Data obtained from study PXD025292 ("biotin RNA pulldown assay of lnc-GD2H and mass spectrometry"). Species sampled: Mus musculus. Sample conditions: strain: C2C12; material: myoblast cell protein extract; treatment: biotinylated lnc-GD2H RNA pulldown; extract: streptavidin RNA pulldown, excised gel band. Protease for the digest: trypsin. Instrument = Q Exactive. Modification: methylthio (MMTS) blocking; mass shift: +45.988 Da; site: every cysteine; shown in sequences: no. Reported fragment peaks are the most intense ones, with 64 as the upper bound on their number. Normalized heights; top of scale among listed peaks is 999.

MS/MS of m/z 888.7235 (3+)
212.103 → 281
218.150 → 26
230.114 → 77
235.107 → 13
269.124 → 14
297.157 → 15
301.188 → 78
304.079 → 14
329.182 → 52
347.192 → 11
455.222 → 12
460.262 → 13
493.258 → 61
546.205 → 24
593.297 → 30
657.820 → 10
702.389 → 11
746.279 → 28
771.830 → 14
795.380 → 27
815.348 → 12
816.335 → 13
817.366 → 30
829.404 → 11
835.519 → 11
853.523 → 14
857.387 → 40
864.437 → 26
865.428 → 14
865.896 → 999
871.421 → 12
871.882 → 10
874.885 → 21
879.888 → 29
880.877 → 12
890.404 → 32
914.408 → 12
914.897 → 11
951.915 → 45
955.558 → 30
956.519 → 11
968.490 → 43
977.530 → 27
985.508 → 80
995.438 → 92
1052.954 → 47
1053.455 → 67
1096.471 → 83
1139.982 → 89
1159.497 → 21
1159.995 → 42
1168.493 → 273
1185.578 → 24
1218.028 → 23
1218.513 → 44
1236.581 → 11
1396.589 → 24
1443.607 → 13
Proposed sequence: ASAVGSSDSGDPGCLEAEPGELERER (99%)
Calculated monoisotopic mass: 2663.1439 Da; Precursor error: +1.8 ppm; Share of listed intensity explained: 84%; Measured neutral mass: 2663.149 Da
Fragment annotation:
460.262 → y_3
702.389 → y_5
985.508 → y_8
493.258 → y_8^2+
1185.578 → y_10
593.297 → y_10^2+
657.820 → y_11^2+
817.366 → y_14^2+
865.896 → y_15^2+
951.915 → y_17^2+
995.438 → y_18^2+
1052.954 → y_19^2+
1096.471 → y_20^2+
1139.982 → y_21^2+
1168.493 → y_22^2+
1218.028 → y_23^2+
230.114 → b_3
329.182 → b_4
871.421 → y_7-NH3
968.490 → y_8-NH3
857.387 → y_15-NH3^2+
914.408 → y_16-H2O^2+
914.897 → y_16-NH3^2+
1159.497 → y_22-H2O^2+
212.103 → b_3-H2O
455.222 → b_6-H2O
301.188 → a_4
304.079 → int PGC
546.205 → int PGCLE
1053.455 → y_19^2+ iso1
1159.995 → y_22-H2O^2+ iso1